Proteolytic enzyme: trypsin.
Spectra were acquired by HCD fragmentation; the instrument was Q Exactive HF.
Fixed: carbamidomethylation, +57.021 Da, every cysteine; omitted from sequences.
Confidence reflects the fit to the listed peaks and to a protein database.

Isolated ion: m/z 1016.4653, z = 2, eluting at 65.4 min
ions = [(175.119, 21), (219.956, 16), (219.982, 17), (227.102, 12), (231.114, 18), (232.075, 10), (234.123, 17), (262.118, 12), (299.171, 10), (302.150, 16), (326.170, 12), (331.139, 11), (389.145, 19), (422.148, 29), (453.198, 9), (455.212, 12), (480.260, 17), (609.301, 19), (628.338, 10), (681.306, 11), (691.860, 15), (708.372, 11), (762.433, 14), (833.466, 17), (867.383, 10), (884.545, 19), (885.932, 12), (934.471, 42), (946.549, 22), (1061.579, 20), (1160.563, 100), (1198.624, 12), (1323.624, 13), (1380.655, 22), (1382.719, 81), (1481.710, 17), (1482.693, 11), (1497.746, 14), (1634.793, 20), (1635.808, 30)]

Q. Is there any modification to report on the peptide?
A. Modifications to report: none.

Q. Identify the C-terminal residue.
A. K = lysine.

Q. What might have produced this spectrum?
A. FTACATGYPEPEVEWFK
How sure: 99%

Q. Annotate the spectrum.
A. 480.260 -> y3 | 609.301 -> y4 | 708.372 -> y5 | 934.471 -> y7 | 1160.563 -> y9 | 1323.624 -> y10 | 1380.655 -> y11 | 1481.710 -> y12 | 231.114 -> b2-H2O | 302.150 -> b3-H2O | 326.170 -> int PEV | 453.198 -> int PEPE | 455.212 -> int EPEV | 681.306 -> int PEPEVE
Likely co-fragmented peptide: NFCLDPSHDLAAQFQIR, 2+, precursor 1016.48. Ions: 175.119 -> y1 | 262.118 -> b2 | 422.148 -> b3 | 833.466 -> y7 | 946.549 -> y8 | 1061.579 -> y9 | 1382.719 -> y12 | 1497.746 -> y13